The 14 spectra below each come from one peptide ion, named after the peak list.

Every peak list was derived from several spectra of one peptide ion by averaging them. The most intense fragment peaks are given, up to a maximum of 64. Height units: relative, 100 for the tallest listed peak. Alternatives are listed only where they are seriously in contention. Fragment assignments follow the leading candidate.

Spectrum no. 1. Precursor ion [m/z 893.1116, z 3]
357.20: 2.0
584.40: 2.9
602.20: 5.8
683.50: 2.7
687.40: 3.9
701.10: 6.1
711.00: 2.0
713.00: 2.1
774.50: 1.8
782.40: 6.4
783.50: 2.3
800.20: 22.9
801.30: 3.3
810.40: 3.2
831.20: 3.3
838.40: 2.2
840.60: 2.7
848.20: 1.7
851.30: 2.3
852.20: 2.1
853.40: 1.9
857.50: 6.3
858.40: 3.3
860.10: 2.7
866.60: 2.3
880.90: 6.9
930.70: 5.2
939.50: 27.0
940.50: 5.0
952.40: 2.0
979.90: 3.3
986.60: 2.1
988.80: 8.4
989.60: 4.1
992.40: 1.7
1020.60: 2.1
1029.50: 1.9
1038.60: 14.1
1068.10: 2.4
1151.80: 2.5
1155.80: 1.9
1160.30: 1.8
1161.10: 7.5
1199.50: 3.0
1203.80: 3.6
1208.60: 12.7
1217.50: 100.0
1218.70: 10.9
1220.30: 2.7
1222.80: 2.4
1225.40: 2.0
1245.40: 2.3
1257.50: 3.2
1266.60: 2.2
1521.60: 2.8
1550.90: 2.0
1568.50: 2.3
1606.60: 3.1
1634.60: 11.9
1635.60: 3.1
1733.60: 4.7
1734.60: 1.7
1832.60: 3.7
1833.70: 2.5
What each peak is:
  357.20 y3+
  687.40 y7+
  711.00 y14++
  1521.60 y15+
  939.50 y19++
  988.80 y20++
  1038.60 y21++
  602.20 b6+
  701.10 b7+
  800.20 b8+
  1257.50 b13+
  952.40 b19++
  1068.10 b22++
  1161.10 b24++
  1217.50 b25++
  782.40 b8-H2O+
  1208.60 b25-H2O++
  783.50 b8-H2O+ M+1
  801.30 b8+ M+1
Sequences that fit:
- SEQTGVVVGPDSTPTLSFTSGSEGIPK (0.90)

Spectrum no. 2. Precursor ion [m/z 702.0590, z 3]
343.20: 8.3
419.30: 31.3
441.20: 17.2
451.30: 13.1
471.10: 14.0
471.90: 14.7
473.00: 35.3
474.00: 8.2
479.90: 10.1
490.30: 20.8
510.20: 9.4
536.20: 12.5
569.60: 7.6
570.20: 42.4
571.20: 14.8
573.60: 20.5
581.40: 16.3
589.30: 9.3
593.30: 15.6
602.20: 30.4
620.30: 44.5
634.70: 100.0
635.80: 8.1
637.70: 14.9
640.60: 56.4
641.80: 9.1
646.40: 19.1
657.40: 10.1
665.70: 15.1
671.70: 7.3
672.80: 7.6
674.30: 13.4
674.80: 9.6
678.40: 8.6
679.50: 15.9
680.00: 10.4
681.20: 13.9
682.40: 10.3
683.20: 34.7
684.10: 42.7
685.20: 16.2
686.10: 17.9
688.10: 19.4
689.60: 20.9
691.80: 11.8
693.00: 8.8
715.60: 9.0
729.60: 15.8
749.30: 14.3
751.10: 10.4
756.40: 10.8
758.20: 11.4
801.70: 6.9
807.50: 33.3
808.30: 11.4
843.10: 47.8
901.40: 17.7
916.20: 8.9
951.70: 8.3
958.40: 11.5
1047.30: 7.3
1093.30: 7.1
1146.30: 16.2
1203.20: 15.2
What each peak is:
  419.30 y3+
  490.30 y4+
  589.30 y5+
  646.40 y6+
  901.40 y9+
  451.30 y9++
  479.90 y10++
  756.40 y15++
  593.30 b6+
  602.20 b12++
  679.50 b14++
Sequences that fit:
- LAPPDVPIIMVGPGTGVAPFR (0.90)

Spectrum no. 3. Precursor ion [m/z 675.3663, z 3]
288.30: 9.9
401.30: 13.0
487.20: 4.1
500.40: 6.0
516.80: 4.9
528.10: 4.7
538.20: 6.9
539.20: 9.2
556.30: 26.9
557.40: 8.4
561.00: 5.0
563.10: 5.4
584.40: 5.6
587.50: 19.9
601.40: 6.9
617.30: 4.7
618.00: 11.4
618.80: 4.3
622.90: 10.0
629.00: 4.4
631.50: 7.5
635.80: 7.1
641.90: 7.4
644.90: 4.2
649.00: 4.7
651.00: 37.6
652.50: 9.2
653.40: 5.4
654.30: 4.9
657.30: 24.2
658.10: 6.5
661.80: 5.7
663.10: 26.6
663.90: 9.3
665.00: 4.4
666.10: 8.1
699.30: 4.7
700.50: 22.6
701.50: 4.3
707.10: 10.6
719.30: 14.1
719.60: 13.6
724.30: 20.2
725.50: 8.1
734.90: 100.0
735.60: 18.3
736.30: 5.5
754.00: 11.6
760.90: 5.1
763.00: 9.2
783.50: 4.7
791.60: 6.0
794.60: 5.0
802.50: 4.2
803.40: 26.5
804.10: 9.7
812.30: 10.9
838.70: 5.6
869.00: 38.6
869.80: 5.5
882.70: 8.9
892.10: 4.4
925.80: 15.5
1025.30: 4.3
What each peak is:
  288.30 y2+
  401.30 y3+
  500.40 y4+
  587.50 y5+
  700.50 y6+
  651.00 y11++
  734.90 y13++
  791.60 y14++
  556.30 b5+
  724.30 b7+
  663.10 b12++
  719.30 b13++
  763.00 b14++
  812.30 b15++
  869.00 b16++
  925.80 b17++
  754.00 b14-H2O++
  803.40 b8-H2O+ or b15-H2O++
  557.40 b5+ M+1
  701.50 y6+ M+1
Sequences that fit:
- LSQNLPAPDDC(+57.02)ILSVLLR (0.99)

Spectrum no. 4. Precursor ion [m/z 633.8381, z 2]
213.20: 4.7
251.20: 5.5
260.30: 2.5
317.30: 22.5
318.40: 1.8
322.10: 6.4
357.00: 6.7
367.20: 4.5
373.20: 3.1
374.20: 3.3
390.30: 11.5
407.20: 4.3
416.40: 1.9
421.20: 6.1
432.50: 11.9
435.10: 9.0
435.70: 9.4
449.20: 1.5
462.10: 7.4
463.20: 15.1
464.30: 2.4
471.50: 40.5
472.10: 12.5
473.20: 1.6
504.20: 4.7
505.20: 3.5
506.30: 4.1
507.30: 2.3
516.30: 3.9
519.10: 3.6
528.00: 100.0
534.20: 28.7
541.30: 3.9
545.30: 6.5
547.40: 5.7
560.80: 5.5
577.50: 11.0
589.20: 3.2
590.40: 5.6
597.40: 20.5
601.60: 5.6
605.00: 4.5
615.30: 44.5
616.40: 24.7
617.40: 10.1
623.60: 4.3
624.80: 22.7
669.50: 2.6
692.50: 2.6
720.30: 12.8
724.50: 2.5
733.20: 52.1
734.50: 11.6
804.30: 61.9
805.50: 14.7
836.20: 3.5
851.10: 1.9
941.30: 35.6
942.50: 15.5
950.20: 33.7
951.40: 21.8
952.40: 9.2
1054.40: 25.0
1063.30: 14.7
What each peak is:
  317.30 y3+
  733.20 y7+
  367.20 y7++
  804.30 y8+
  941.30 y9+
  471.50 y9++
  1054.40 y10+
  528.00 y10++
  577.50 y11++
  213.20 b2+
  463.20 b4+
  534.20 b5+
  720.30 b7+
  950.20 b9+
  1063.30 b10+
  516.30 b5-H2O+
  506.30 a5+
  624.80 parent-H2O++
  464.30 b4+ M+1
Sequences that fit:
- IVIHAGEDDLGK (0.99)

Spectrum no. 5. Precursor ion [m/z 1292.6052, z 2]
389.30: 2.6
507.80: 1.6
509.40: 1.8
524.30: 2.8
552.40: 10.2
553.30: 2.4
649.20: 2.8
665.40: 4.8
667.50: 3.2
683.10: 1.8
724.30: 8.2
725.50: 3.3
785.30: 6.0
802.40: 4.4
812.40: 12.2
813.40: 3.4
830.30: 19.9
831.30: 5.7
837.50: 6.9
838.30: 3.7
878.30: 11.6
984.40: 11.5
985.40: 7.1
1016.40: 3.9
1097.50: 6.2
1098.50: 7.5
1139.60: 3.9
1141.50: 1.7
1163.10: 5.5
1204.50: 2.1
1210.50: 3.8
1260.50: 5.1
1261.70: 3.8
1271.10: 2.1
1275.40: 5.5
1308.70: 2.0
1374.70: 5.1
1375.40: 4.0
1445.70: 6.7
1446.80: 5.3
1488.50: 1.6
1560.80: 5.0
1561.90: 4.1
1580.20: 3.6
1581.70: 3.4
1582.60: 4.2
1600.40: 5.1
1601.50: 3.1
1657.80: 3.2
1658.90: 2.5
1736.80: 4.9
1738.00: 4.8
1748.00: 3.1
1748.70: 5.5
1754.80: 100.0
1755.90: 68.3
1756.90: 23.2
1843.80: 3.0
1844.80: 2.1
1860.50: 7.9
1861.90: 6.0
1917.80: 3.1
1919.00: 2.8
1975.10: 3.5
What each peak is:
  389.30 y3+
  552.40 y4+
  724.30 y6+
  837.50 y7+
  984.40 y8+
  1097.50 y9+
  1260.50 y10+
  1374.70 y11+
  1445.70 y12+
  1560.80 y13+
  1657.80 y14+
  1754.80 y15+
  878.30 y15++
  1016.40 y18++
  830.30 b7+
  1139.60 b10+
  1210.50 b11+
  1736.80 y15-H2O+
  812.40 b7-H2O+
  1582.60 b14-H2O+
  1843.80 b16-NH3+
  802.40 a7+
  813.40 b7-H2O+ M+1
  831.30 b7+ M+1
  985.40 y8+ M+1
  1261.70 y10+ M+1
  1446.80 y12+ M+1
  1561.90 y13+ M+1
  1658.90 y14+ M+1
  1738.00 y15-H2O+ M+1
  1755.90 y15+ M+1
  1844.80 b16-NH3+ M+1
Sequences that fit:
- LFEYGGYPPDANYLFLGDYVDR (0.99)

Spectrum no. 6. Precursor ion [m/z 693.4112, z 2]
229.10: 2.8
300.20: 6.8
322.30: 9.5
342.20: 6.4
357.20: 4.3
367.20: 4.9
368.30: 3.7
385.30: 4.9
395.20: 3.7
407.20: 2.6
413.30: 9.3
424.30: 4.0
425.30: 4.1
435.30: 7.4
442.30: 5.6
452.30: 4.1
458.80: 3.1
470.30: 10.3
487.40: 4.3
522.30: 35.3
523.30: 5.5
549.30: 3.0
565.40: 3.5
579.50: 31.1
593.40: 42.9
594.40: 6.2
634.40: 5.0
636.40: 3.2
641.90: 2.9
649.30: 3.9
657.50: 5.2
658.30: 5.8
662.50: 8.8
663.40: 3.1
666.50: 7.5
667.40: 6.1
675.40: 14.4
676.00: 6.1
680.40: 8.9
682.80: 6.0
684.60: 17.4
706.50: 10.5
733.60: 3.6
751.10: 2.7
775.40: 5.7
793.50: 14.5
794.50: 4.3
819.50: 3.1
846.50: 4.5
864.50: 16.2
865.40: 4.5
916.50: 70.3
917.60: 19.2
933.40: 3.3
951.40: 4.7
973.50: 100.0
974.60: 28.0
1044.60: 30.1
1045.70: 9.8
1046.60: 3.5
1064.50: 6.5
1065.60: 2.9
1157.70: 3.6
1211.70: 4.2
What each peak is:
  322.30 y2+
  435.30 y3+
  522.30 y4+
  593.40 y5+
  706.50 y6+
  819.50 y7+
  916.50 y8+
  458.80 y8++
  973.50 y9+
  487.40 y9++
  1044.60 y10+
  1157.70 y11+
  579.50 y11++
  229.10 b2+
  342.20 b3+
  413.30 b4+
  470.30 b5+
  680.40 b7+
  793.50 b8+
  864.50 b9+
  1064.50 b11+
  1211.70 b12+
  395.20 b4-H2O+
  452.30 b5-H2O+
  549.30 b6-H2O+
  662.50 b7-H2O+
  775.40 b8-H2O+
  846.50 b9-H2O+
  385.30 a4+
  442.30 a5+
  684.60 parent-H2O++
  523.30 y4+ M+1
  594.40 y5+ M+1
  663.40 b7-H2O+ M+1
  794.50 b8+ M+1
  865.40 b9+ M+1
  917.60 y8+ M+1
  974.60 y9+ M+1
  1045.70 y10+ M+1
  1065.60 b11+ M+1
Sequences that fit:
- LDLAGPLLASLFR (0.99)

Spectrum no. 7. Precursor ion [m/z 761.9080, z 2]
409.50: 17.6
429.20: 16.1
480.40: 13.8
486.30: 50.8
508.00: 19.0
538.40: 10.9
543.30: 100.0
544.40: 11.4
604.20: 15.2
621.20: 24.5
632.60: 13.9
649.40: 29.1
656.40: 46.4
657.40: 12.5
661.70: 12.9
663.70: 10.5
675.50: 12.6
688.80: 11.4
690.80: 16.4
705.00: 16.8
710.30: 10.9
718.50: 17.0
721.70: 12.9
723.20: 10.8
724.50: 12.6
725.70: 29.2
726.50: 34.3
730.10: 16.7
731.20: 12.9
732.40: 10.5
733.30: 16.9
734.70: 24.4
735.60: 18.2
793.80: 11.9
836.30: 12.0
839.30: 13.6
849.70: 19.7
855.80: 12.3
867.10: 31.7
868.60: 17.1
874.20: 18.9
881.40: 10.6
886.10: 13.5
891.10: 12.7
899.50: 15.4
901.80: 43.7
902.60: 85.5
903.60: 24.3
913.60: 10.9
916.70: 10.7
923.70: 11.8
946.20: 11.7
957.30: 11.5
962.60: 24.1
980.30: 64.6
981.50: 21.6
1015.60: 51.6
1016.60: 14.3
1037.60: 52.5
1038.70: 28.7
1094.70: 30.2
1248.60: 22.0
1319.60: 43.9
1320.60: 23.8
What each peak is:
  429.20 y5+
  486.30 y6+
  543.30 y7+
  656.40 y8+
  902.60 y10+
  1015.60 y11+
  621.20 b5+
  980.30 b8+
  1037.60 b9+
  1094.70 b10+
  1248.60 b12+
  1319.60 b13+
  604.20 b5-NH3+
  962.60 b8-H2O+
  544.40 y7+ M+1
  657.40 y8+ M+1
  903.60 y10+ M+1
  1016.60 y11+ M+1
  1038.70 b9+ M+1
  1320.60 b13+ M+1
Sequences that fit:
- MYNVIFVLGGPGAGK (0.99)

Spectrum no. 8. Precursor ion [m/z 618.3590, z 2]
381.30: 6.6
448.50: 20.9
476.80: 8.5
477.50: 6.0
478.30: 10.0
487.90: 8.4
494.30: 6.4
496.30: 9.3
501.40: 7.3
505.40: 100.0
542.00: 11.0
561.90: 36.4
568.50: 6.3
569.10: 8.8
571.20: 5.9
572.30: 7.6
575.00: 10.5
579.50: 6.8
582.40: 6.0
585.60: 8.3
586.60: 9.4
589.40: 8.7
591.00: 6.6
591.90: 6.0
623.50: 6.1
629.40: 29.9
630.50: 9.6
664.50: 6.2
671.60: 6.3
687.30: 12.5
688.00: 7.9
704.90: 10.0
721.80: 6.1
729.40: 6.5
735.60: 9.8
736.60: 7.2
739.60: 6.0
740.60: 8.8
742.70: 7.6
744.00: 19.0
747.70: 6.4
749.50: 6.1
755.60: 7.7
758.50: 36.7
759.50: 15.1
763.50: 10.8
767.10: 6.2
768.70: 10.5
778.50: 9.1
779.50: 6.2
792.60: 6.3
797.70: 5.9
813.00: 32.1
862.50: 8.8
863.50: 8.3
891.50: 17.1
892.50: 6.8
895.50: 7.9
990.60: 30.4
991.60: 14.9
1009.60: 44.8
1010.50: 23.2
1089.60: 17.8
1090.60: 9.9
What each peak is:
  501.40 y5+
  629.40 y7+
  758.50 y8+
  895.50 y9+
  448.50 y9++
  476.80 y10++
  1009.60 y11+
  505.40 y11++
  561.90 y12++
  478.30 b5+
  664.50 b7+
  891.50 b10+
  990.60 b11+
  1089.60 b12+
  589.40 b6-H2O+
  630.50 y7+ M+1
  759.50 y8+ M+1
  892.50 b10+ M+1
  1010.50 y11+ M+1
  1090.60 b12+ M+1
Sequences that fit:
- LIGGHEGAGVVVK (0.99)

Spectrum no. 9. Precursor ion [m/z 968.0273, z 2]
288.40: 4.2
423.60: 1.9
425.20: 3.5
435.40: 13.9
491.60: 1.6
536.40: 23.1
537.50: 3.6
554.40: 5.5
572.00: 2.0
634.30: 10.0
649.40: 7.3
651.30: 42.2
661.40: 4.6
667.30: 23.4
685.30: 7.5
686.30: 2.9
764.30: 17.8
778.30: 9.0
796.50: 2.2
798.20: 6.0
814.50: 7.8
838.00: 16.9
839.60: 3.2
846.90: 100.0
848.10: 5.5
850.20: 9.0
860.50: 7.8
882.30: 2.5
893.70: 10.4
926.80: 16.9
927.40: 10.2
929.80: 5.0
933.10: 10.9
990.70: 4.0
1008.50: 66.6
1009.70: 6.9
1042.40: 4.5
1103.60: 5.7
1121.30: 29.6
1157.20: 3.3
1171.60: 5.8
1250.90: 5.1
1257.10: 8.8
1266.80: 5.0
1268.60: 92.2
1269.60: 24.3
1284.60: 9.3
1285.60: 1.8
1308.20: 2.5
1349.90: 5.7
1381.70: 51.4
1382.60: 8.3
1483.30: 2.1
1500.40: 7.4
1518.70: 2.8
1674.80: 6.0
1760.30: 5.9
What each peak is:
  288.40 y2+
  435.40 y3+
  651.30 y5+
  764.30 y6+
  893.70 y7+
  1008.50 y8+
  1121.30 y9+
  1268.60 y10+
  1381.70 y11+
  846.90 y14++
  554.40 b5+
  667.30 b6+
  814.50 b7+
  927.40 b8+
  1042.40 b9+
  1171.60 b10+
  1284.60 b11+
  634.30 y5-NH3+
  1103.60 y9-H2O+
  1674.80 y14-H2O+
  838.00 y14-H2O++
  649.40 b6-H2O+
  796.50 b7-H2O+
  1266.80 b11-H2O+
  536.40 y4+ or b5-H2O+
  1269.60 y10+ M+1
  1285.60 b11+ M+1
  1382.60 y11+ M+1
Sequences that fit:
- LEPTIIFIDEIDTFLR (0.99)

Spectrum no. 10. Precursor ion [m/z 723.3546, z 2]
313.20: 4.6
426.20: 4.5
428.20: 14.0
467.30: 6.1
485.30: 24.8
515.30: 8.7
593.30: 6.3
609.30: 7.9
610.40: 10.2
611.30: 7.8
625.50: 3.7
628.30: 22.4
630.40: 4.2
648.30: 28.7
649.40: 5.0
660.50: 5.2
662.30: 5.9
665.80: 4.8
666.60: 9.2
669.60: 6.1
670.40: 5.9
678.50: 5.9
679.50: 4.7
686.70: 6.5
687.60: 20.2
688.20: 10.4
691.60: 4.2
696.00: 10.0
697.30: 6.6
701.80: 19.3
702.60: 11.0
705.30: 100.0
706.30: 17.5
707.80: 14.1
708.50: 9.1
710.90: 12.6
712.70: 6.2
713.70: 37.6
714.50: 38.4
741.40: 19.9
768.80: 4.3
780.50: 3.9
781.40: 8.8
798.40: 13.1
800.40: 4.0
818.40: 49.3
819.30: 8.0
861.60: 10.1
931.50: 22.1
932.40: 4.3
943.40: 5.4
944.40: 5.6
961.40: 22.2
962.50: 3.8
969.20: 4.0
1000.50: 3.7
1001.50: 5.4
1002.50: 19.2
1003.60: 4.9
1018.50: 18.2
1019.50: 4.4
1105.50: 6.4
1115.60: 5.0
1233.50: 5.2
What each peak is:
  428.20 y4+
  485.30 y5+
  648.30 y6+
  705.30 y7+
  818.40 y8+
  931.50 y9+
  1002.50 y10+
  1115.60 y11+
  666.60 y13++
  515.30 b5+
  628.30 b6+
  741.40 b7+
  798.40 b8+
  961.40 b9+
  1018.50 b10+
  1105.50 b11+
  1233.50 b12+
  467.30 y5-H2O+
  688.20 y7-NH3+
  800.40 y8-H2O+
  313.20 b3-H2O+
  426.20 b4-H2O+
  610.40 b6-H2O+
  780.50 b8-H2O+
  781.40 b8-NH3+
  943.40 b9-H2O+
  944.40 b9-NH3+
  1000.50 b10-H2O+
  1001.50 b10-NH3+
  714.50 parent-H2O++
  649.40 y6+ M+1
  706.30 y7+ M+1
  819.30 y8+ M+1
  932.40 y9+ M+1
  962.50 b9+ M+1
  1003.60 y10+ M+1
  1019.50 b10+ M+1
Sequences that fit:
- NDTLAIIGYGSQGH (0.99)

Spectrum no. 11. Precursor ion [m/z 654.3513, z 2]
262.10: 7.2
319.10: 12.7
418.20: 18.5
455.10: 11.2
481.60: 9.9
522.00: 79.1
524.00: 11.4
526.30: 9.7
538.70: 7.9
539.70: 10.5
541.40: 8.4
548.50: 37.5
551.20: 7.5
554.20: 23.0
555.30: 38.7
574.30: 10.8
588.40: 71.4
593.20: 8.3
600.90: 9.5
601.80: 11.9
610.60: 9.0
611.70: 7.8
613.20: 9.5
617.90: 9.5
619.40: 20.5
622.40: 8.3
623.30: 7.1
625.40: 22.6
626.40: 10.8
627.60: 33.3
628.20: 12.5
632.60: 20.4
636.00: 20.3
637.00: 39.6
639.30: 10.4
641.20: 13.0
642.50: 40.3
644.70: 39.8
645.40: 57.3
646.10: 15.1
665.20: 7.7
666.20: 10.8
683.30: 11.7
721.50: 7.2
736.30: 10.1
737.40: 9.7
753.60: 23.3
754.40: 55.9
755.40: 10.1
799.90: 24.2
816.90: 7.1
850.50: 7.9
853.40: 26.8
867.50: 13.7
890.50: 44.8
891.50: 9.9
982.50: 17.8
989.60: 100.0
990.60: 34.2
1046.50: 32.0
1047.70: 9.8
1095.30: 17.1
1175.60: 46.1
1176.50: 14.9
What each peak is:
  262.10 y2+
  319.10 y3+
  418.20 y4+
  555.30 y5+
  683.30 y6+
  754.40 y7+
  853.40 y8+
  982.50 y9+
  548.50 y10++
  625.40 b6+
  753.60 b7+
  890.50 b8+
  989.60 b9+
  1046.50 b10+
  524.00 b10++
  1175.60 b11+
  588.40 b11++
  665.20 y6-H2O+
  736.30 y7-H2O+
  526.30 a5+
  645.40 parent-H2O++
  626.40 b6+ M+1
  755.40 y7+ M+1
  891.50 b8+ M+1
  990.60 b9+ M+1
  1047.70 b10+ M+1
  1176.50 b11+ M+1
Sequences that fit:
- LVLEVAQHVGEN (0.99)

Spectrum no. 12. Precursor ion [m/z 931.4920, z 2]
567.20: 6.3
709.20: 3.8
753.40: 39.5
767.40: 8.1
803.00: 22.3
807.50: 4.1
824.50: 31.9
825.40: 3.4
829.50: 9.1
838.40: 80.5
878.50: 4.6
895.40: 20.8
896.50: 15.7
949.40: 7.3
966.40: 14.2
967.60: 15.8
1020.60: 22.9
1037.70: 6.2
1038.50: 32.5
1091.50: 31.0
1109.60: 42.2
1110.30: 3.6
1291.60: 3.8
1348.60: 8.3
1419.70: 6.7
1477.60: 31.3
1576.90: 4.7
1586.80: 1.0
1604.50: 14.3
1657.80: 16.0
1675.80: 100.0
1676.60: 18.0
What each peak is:
  753.40 y10+
  824.50 y11+
  895.40 y12+
  966.40 y13+
  1037.70 y14+
  1477.60 y20+
  967.60 b12+
  1038.50 b13+
  1109.60 b14+
  1348.60 b17+
  1419.70 b18+
  1604.50 b21+
  1675.80 b22+
  567.20 y8-H2O+
  807.50 b10-H2O+
  878.50 b11-H2O+
  949.40 b12-H2O+
  1020.60 b13-H2O+
  1091.50 b14-H2O+
  1586.80 b21-H2O+
  1657.80 b22-H2O+
Sequences that fit:
- LATVPSGGAAAAAAPAAAGGAAPA (0.90)

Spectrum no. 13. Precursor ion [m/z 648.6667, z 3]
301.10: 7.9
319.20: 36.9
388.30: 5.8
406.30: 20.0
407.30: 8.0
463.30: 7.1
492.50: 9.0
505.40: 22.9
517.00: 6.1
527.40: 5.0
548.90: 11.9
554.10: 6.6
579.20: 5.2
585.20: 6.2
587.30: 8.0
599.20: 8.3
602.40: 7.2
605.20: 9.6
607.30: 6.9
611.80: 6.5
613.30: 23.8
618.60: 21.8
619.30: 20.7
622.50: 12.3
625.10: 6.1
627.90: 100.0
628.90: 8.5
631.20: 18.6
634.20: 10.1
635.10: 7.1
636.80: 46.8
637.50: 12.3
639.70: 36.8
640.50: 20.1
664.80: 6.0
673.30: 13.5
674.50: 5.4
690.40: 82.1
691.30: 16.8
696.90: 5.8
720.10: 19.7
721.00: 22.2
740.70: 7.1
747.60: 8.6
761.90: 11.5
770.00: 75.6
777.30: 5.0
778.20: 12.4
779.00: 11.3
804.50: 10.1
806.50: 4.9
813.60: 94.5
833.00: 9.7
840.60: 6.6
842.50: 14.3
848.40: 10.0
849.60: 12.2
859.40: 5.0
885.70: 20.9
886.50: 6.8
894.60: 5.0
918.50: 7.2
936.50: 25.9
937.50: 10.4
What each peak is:
  319.20 y3+
  406.30 y4+
  505.40 y5+
  618.60 y6+
  747.60 y7+
  848.40 y8+
  627.90 y12++
  463.30 b4+
  690.40 b6+
  492.50 b9++
  548.90 b10++
  770.00 b14++
  813.60 b15++
  885.70 b17++
  388.30 y4-H2O+
  804.50 b15-H2O++
  833.00 b16-H2O++
  691.30 b6+ M+1
Sequences that fit:
- NSNM(+15.99)QVPPVITEIVSGSR (0.99)

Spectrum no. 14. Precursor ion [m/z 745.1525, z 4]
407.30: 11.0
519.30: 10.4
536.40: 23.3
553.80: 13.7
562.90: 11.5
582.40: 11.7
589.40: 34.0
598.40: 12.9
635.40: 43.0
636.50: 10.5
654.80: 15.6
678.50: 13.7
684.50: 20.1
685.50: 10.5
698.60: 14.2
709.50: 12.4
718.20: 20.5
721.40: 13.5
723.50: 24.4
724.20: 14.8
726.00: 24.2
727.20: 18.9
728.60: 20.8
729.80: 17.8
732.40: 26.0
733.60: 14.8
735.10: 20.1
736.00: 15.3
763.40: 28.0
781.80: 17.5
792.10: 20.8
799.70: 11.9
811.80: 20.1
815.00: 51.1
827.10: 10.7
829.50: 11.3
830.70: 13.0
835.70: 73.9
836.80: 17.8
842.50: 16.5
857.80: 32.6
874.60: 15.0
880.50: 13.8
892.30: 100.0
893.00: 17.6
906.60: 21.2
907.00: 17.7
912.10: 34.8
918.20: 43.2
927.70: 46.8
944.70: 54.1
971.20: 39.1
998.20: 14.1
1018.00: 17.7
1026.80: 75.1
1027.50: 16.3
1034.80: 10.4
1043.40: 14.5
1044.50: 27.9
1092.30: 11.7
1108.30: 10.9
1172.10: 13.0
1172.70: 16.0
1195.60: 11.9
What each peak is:
  407.30 y3+
  536.40 y4+
  635.40 y5+
  763.40 y6+
  735.10 y12++
  792.10 y13++
  835.70 y14++
  892.30 y15++
  927.70 y16++
  971.20 y17++
  1092.30 y19++
  918.20 y24+++
  582.40 b5+
  1195.60 b11+
  698.60 b13++
  998.20 b18++
  1026.80 b19++
  1108.30 b20++
  1172.10 b21++
  519.30 y4-NH3+ or b9++
  678.50 b6-H2O+ or y11++
  636.50 y5+ M+1
Sequences that fit:
- ILLLENVNQSALSNLKDEGYQVEFLK (0.99)

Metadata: The sample material stems from Schizosaccharomyces pombe. Method used for fragmentation: CID. MS2 resolution: low (0.5 m/z tolerance).